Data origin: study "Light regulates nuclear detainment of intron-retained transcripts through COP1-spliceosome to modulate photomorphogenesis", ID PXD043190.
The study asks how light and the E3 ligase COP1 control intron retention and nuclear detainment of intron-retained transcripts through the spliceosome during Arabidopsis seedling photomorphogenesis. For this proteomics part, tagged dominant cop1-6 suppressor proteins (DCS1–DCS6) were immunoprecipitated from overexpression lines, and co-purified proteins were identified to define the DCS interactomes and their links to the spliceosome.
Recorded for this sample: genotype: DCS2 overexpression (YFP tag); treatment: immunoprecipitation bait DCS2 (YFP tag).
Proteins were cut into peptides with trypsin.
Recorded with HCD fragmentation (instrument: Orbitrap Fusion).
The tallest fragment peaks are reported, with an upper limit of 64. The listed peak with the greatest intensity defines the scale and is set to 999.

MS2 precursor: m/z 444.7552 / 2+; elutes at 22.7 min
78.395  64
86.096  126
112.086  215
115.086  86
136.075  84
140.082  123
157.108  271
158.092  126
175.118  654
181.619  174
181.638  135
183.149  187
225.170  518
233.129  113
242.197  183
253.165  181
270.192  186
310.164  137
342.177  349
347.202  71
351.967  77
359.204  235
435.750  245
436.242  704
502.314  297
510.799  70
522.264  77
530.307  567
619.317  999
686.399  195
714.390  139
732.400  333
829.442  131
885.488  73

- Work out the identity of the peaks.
  - Imm-L/I, 86.096
- Imm-R-NH3, 112.086
- Imm-Y, 136.075
- y1-H2O+, 157.108
- y1-NH3+, 158.092
- y1+, 175.118
- a2+, 242.197
- b2-NH3+, 253.165
- b2+, 270.192
- y5++, 310.164
- y3-NH3+, 342.177
- y3+, 359.204
- parent-H2O++, 435.750
- parent-NH3++, 436.242
- a4+, 502.314
- y4+, 522.264
- b4+, 530.307
- y5+, 619.317
- a6+, 686.399
- b6+, 714.390
- y6+, 732.400

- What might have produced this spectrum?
  RLPYPSR
Probability correct: 99%

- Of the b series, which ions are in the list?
  b2, b4 and b6.